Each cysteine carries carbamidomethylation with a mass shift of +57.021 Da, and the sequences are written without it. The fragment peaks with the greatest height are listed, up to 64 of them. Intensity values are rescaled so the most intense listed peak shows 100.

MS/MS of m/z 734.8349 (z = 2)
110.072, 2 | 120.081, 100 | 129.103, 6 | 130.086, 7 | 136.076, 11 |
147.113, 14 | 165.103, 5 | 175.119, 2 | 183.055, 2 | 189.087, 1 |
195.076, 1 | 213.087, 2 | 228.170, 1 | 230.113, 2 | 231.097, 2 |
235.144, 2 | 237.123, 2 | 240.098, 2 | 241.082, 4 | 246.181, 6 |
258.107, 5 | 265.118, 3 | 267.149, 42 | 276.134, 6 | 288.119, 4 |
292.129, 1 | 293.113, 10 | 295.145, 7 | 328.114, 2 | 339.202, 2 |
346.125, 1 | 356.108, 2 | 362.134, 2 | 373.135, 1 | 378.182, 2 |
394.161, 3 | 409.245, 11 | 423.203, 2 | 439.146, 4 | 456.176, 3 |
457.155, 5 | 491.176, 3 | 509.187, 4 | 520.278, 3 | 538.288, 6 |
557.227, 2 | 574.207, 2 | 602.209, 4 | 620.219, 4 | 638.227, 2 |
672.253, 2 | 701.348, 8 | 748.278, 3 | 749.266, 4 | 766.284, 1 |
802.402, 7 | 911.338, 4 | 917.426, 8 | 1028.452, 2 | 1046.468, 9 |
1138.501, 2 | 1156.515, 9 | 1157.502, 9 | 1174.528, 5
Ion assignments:
| m/z | ion |
|---|---|
| 147.113 | y1 |
| 246.181 | y2 |
| 409.245 | y3 |
| 538.288 | y4 |
| 701.348 | y5 |
| 802.402 | y6 |
| 917.426 | y7 |
| 1046.468 | y8 |
| 1174.528 | y9 |
| 295.145 | b2 |
| 423.203 | b3 |
| 129.103 | y1-H2O |
| 130.086 | y1-NH3 |
| 228.170 | y2-H2O |
| 520.278 | y4-H2O |
| 1028.452 | y8-H2O |
| 1156.515 | y9-H2O |
| 1157.502 | y9-NH3 |
| 267.149 | a2 |
| 230.113 | internal-QE-CO |
| 237.123 | internal-TY-CO |
| 240.098 | internal-QE-H2O |
| 258.107 | internal-QE |
| 265.118 | internal-TY |
| 276.134 | internal-FQ |
| 293.113 | internal-YE |
| 328.114 | internal-EDT-H2O |
| 346.125 | internal-EDT |
| 373.135 | internal-QED |
| 394.161 | internal-TYE |
| 456.176 | internal-YEY |
| 509.187 | internal-EDTY |
| 557.227 | internal-TYEY |
| 120.081 | immonium F |
| 136.076 | immonium Y |
Putative peptide: FFQEDTYEYVK
Reliability: confident
Modifications: none; Calculated monoisotopic mass: 1467.6558 Da; Precursor error: -0.4 ppm; Bond coverage: 9 of 10; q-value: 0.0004; Neutral mass: 1467.655 Da

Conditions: Organisms in this study: Spodoptera frugiperda and Trichoplusia ni. Sample details: strain: Sf21; material: cells; extract: tryptic peptides, high pH reversed-phase prefractionated; method: MaxQuant Andromeda peak list, HCD FTMS. Enzyme: trypsin. Fragment m/z values are singly charged equivalents where a charge could be assigned, and as recorded otherwise.